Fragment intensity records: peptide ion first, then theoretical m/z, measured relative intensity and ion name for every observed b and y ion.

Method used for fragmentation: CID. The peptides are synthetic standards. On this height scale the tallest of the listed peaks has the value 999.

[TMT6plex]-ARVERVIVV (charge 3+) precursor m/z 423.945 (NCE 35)
-----
217.155 -> I=83 [y2]
229.158 -> I=166 [b2++]
343.213 -> I=333 [b4++]
357.729 -> I=999 [y6++]
470.798 -> I=83 [b6++]
527.340 -> I=250 [b7++]
556.377 -> I=416 [b3]
576.874 -> I=250 [b8++]
585.408 -> I=166 [y5]
-----

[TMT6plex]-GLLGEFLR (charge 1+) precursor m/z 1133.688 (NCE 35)
-----
400.276 -> I=120 [b2]
435.271 -> I=60 [y3]
513.360 -> I=230 [b3]
570.381 -> I=150 [b4]
621.336 -> I=50 [y5]
699.424 -> I=549 [b5]
734.420 -> I=50 [y6]
846.492 -> I=999 [b6]
847.504 -> I=40 [y7]
959.576 -> I=809 [b7]
-----

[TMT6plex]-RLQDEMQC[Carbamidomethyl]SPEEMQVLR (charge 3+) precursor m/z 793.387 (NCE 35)
-----
314.211 -> I=71 [b3++]
371.724 -> I=500 [b4++]
386.271 -> I=36 [b1]
436.245 -> I=214 [b5++]
499.355 -> I=36 [b2]
501.258 -> I=107 [y8++]
501.766 -> I=214 [b6++]
515.330 -> I=71 [y4]
544.774 -> I=214 [y9++]
565.795 -> I=392 [b7++]
627.414 -> I=71 [b3]
645.810 -> I=321 [b8++]
646.370 -> I=464 [y5]
688.818 -> I=71 [y11++]
689.326 -> I=500 [b9++]
737.853 -> I=71 [b10++]
742.441 -> I=178 [b4]
754.339 -> I=36 [y12++]
775.413 -> I=535 [y6]
802.374 -> I=107 [b11++]
866.895 -> I=285 [b12++]
871.484 -> I=107 [b5]
904.456 -> I=214 [y7]
932.415 -> I=107 [b13++]
996.445 -> I=357 [b14++]
1001.508 -> I=999 [y8]
1002.524 -> I=464 [b6]
1045.979 -> I=250 [b15++]
1088.541 -> I=428 [y9]
1102.521 -> I=250 [b16++]
1130.583 -> I=143 [b7]
1248.571 -> I=214 [y10]
1290.613 -> I=36 [b8]
1376.630 -> I=36 [y11]
1377.645 -> I=71 [b9]
1507.670 -> I=71 [y12]
1636.713 -> I=107 [y13]
-----

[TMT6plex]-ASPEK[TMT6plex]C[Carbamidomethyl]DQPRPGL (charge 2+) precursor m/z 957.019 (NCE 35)
-----
301.207 -> I=23 [b1]
388.239 -> I=46 [b2]
442.277 -> I=46 [y4]
485.292 -> I=23 [b3]
539.330 -> I=115 [y5]
566.315 -> I=23 [b6++]
614.335 -> I=69 [b4]
623.829 -> I=80 [b7++]
650.356 -> I=448 [y9++]
667.389 -> I=586 [y6]
687.858 -> I=46 [b8++]
714.877 -> I=34 [y10++]
736.384 -> I=34 [b9++]
763.403 -> I=115 [y11++]
782.416 -> I=23 [y7]
806.919 -> I=276 [y12++]
814.435 -> I=230 [b10++]
862.961 -> I=69 [b11++]
891.472 -> I=149 [b12++]
942.446 -> I=126 [y8]
971.593 -> I=46 [b5]
1246.650 -> I=999 [b7]
1299.704 -> I=92 [y9]
1374.709 -> I=126 [b8]
1428.747 -> I=11 [y10]
1525.799 -> I=115 [y11]
1612.831 -> I=57 [y12]
-----

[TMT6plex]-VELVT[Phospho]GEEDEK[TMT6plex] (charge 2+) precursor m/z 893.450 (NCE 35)
-----
329.239 -> I=69 [b1]
376.276 -> I=448 [y1]
458.281 -> I=276 [b2]
468.230 -> I=34 [y6++]
505.318 -> I=999 [y2]
558.737 -> I=69 [y7++]
571.365 -> I=138 [b3]
620.345 -> I=103 [y3]
664.813 -> I=103 [y9++]
670.434 -> I=379 [b4]
729.334 -> I=138 [y10++]
749.388 -> I=172 [y4]
851.448 -> I=241 [b5]
878.430 -> I=241 [y5]
908.469 -> I=103 [b6]
935.452 -> I=861 [y6]
1037.512 -> I=138 [b7]
1116.466 -> I=103 [y7]
1166.554 -> I=69 [b8]
1215.534 -> I=34 [y8]
1281.581 -> I=241 [b9]
1328.618 -> I=103 [y9]
1410.624 -> I=207 [b10]
-----

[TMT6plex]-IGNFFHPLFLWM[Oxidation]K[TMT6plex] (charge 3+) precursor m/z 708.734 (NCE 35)
-----
343.254 -> I=12 [b1]
355.199 -> I=24 [y3++]
376.276 -> I=153 [y1]
473.261 -> I=482 [b6++]
485.275 -> I=24 [y5++]
514.319 -> I=35 [b3]
521.787 -> I=141 [b7++]
523.311 -> I=212 [y2]
578.329 -> I=411 [b8++]
590.344 -> I=270 [y7++]
651.863 -> I=999 [b9++]
658.873 -> I=35 [y8++]
661.387 -> I=129 [b4]
801.445 -> I=165 [b11++]
808.456 -> I=494 [b5]
822.474 -> I=259 [y4]
874.963 -> I=141 [b12++]
891.474 -> I=35 [y12++]
945.514 -> I=717 [b6]
969.543 -> I=259 [y5]
1082.627 -> I=35 [y6]
1179.680 -> I=212 [y7]
-----